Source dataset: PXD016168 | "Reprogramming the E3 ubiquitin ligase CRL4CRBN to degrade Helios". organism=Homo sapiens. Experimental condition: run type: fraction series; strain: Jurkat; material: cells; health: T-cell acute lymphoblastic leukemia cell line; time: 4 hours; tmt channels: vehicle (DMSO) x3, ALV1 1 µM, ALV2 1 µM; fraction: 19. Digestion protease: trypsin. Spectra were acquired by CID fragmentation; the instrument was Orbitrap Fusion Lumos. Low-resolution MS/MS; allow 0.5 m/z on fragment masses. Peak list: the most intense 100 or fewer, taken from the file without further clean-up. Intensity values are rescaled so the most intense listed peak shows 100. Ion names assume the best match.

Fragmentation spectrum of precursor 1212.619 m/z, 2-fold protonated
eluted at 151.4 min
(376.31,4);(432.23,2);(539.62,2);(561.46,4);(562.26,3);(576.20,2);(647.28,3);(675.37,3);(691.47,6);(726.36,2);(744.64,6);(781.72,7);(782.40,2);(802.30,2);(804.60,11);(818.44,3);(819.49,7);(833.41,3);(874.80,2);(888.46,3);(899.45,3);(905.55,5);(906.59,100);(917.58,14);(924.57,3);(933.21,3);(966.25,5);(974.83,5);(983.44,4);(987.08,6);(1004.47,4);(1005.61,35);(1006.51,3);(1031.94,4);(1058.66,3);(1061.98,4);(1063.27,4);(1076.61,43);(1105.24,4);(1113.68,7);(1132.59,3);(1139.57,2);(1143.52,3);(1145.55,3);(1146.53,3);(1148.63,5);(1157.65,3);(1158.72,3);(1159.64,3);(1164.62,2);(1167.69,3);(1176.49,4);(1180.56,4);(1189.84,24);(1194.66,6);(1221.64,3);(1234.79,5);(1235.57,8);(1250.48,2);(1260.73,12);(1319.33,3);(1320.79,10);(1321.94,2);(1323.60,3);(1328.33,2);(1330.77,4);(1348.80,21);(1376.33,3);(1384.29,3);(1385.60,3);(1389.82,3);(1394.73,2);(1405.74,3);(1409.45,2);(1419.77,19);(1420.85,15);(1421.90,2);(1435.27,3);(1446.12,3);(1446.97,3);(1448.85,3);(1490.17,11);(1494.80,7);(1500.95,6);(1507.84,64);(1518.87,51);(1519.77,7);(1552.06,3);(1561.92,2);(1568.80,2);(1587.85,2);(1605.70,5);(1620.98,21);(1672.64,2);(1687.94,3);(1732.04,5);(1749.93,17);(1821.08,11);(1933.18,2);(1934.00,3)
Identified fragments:
mz,ion
376.31,y1
675.37,b8
691.47,y4
804.60,b9
819.49,y5
888.46,y6-H2O
906.59,y6
917.58,b10
1005.61,y7
1006.51,y7 M+1
1058.66,y8-H2O
1076.61,y8
1113.68,y20²⁺
1146.53,b12-H2O
1164.62,b12
1189.84,y9
1235.57,b13
1260.73,y10
1320.79,a14
1330.77,b14-H2O
1348.80,b14
1419.77,b15
1420.85,y11
1421.90,y11 M+1
1507.84,y12
1518.87,b16
1519.77,b16 M+1
1587.85,b17-H2O
1620.98,y13
1732.04,y14-H2O
1749.93,y14
1821.08,y15
1934.00,b20
Suggested sequence: VVYGGGAAEISC[+57.0215]ALAVSQEADK[+229.1629]
Match confidence: very strong
Mods: carbamidomethylation on C12 and a TMT 6/10/11-plex tag on K22 | Elemental formula: C101[13C]4H171N26[15N]O36S | Theoretical neutral mass: 2423.2205 Da | Cleavages seen: 15 of 21 | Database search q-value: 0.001 | Order not shown by the fragments: Y3-A7, E19-A20